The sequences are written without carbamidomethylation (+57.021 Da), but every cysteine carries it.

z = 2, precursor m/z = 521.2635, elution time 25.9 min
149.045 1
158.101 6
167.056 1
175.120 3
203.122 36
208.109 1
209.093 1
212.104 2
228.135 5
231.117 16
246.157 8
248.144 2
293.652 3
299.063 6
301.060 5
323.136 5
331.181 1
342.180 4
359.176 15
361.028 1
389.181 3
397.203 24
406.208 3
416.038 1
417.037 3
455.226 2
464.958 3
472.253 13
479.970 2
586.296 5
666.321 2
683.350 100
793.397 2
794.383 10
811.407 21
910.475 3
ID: MVQPNPEAR
Est. probability: 99%
Calculated mass: 1040.5073 Da | Error: +4.9 ppm | Bonds covered: 7 of 8 | From protein: Tubby-related protein 3 (TULP3, O75386) | Species: Homo sapiens | Precursor neutral mass: 1040.512 Da | Residues whose order the peaks leave open: P6-E7
Peak identities:
149.045 1 unassigned
158.101 6 unassigned
167.056 1 unassigned
175.120 3 y1
203.122 36 a2
208.109 1 unassigned
209.093 1 unassigned
212.104 2 internal-PN
228.135 5 internal-VQ
231.117 16 b2
246.157 8 y2
248.144 2 unassigned
293.652 3 y5(2+)
299.063 6 unassigned
301.060 5 unassigned
323.136 5 unassigned
331.181 1 a3
342.180 4 y6(2+)
359.176 15 b3
361.028 1 unassigned
389.181 3 unassigned
397.203 24 y7-H2O(2+)
406.208 3 y7(2+)
416.038 1 unassigned
417.037 3 unassigned
455.226 2 y4-NH3
464.958 3 unassigned
472.253 13 y4
479.970 2 unassigned
586.296 5 y5
666.321 2 y6-NH3
683.350 100 y6
793.397 2 y7-H2O
794.383 10 y7-NH3
811.407 21 y7
910.475 3 y8

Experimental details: Species: Homo sapiens. Dissociation method: HCD.